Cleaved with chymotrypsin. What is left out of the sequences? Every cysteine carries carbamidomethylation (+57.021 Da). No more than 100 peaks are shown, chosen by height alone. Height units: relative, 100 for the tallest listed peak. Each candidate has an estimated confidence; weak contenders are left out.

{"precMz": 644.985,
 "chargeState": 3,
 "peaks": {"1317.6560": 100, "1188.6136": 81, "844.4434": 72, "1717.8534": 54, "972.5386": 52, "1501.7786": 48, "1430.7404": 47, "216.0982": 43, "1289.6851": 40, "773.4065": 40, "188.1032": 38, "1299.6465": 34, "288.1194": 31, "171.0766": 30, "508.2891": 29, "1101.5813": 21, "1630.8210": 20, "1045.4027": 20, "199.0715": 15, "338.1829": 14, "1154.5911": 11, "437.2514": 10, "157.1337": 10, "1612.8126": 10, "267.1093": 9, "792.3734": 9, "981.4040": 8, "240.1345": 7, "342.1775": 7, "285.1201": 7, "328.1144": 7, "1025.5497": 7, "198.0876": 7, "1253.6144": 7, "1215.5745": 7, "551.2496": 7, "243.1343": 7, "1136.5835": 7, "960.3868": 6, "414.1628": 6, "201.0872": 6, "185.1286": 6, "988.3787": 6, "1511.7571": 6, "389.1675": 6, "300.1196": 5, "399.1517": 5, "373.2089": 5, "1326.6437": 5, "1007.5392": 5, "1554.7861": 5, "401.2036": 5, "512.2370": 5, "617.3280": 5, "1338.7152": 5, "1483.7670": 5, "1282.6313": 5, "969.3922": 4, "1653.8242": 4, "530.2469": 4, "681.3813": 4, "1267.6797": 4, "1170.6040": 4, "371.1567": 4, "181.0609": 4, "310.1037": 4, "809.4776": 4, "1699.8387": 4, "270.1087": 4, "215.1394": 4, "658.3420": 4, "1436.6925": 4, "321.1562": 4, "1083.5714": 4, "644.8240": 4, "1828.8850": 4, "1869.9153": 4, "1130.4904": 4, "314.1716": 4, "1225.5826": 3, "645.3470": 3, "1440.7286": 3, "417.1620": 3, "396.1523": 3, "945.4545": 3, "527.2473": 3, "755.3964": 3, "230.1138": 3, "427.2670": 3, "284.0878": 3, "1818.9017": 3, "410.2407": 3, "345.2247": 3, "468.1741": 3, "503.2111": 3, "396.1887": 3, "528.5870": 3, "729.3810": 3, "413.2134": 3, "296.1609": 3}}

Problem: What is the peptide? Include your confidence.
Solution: NTSEAIESEKAQHAVRY
Assignment confidence: secure, 99%
Competing matches: none found

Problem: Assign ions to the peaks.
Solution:
338.18,y2
437.25,y3
508.29,y4
773.41,y6
844.44,y7
972.54,y8
1101.58,y9
1188.61,y10
1317.66,y11
1430.74,y12
1501.78,y13
1630.82,y14
1717.85,y15
1818.90,y16
216.10,b2
503.21,b5
321.16,y2-NH3
1083.57,y9-H2O
1170.60,y10-H2O
1299.65,y11-H2O
1483.77,y13-H2O
1612.81,y14-H2O
1699.84,y15-H2O
198.09,b2-H2O
199.07,b2-NH3
285.12,b3-H2O
414.16,b4-H2O
188.10,a2
157.13,internal AI-CO
185.13,internal AI
201.09,internal EA
215.14,internal IE-CO
243.13,internal IE
270.11,internal SEA-H2O
288.12,internal SEA
296.16,internal EAI-H2O
314.17,internal EAI
389.17,internal TSEA
401.20,internal SEAI

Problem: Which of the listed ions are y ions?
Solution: y2, y3, y4, y6, y7, y8, y9, y10, y11, y12, y13, y14, y15 and y16.